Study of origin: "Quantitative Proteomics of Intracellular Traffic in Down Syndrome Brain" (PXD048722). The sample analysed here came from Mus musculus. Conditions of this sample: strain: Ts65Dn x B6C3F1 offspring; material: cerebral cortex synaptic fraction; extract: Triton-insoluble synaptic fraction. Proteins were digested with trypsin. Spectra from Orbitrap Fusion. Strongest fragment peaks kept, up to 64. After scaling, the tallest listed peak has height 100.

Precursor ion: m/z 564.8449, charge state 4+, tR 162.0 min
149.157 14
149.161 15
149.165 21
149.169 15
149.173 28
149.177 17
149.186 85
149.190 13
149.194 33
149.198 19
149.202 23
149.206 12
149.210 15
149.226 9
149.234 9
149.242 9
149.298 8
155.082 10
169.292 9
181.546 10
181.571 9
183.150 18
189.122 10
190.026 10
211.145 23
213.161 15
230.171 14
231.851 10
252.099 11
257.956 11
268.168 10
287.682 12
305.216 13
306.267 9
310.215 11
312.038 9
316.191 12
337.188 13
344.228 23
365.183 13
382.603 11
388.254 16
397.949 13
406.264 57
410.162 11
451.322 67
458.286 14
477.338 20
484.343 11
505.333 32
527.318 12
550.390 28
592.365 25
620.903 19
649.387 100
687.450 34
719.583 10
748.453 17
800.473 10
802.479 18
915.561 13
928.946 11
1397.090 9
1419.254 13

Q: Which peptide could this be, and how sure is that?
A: [TMTpro]-TVSGVNGPLVILDHVK[TMTpro]
Est. probability: 99%

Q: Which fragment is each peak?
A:
y(1) 451.322
y(2) 550.390
y(3) 687.450
y(3)(2+) 344.228
y(4) 802.479
y(5) 915.561
y(5)(2+) 458.286
y(8)(2+) 620.903
b(1) 406.264
b(2) 505.333
b(3) 592.365
b(4) 649.387
b(5) 748.453
a(2) 477.338
internal GPL 268.168
internal PLV 310.215
whole tag 305.216